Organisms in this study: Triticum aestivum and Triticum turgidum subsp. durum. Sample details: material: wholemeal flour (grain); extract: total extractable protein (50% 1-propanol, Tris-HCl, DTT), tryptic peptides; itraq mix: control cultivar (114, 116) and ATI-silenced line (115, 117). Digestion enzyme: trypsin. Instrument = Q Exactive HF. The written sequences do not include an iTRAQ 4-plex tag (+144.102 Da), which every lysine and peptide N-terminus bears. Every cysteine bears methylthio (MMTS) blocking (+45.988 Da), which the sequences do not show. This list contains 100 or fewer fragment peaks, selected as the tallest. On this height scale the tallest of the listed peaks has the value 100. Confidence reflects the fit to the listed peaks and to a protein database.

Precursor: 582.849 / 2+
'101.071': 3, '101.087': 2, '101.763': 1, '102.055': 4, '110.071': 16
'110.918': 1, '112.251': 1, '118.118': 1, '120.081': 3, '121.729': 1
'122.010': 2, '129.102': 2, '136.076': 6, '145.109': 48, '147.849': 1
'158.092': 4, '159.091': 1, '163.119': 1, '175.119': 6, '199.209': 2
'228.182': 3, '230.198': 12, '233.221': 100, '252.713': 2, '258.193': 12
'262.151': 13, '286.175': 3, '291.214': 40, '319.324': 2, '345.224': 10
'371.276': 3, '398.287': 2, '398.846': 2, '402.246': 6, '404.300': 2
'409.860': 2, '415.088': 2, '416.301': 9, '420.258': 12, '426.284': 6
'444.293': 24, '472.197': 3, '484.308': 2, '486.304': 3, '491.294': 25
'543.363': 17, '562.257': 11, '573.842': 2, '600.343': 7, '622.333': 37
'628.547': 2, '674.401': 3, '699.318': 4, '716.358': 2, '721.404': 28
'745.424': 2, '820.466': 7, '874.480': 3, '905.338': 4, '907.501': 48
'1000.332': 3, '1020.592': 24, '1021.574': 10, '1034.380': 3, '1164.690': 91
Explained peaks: 102.06 is immonium E, 145.11 is whole tag, 230.20 is a1, 258.19 is b1, 286.18 is SVV internal, 291.21 is y1, 345.22 is b2, 402.25 is y2-H2O, 416.30 is a3, 420.26 is y2, 426.28 is b3-H2O, 444.29 is b3, 491.29 is y3, 543.36 is b4, 573.84 is p-H2O++, 622.33 is y4, 674.40 is b5, 721.40 is y5, 820.47 is y6, 874.48 is b7, 907.50 is y7, 1164.69 is p
Best candidate: ISVVMAEK
Match confidence: 0.99
Cleavages seen: 7 of 7 | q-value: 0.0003 | Observed mass: 1163.683 Da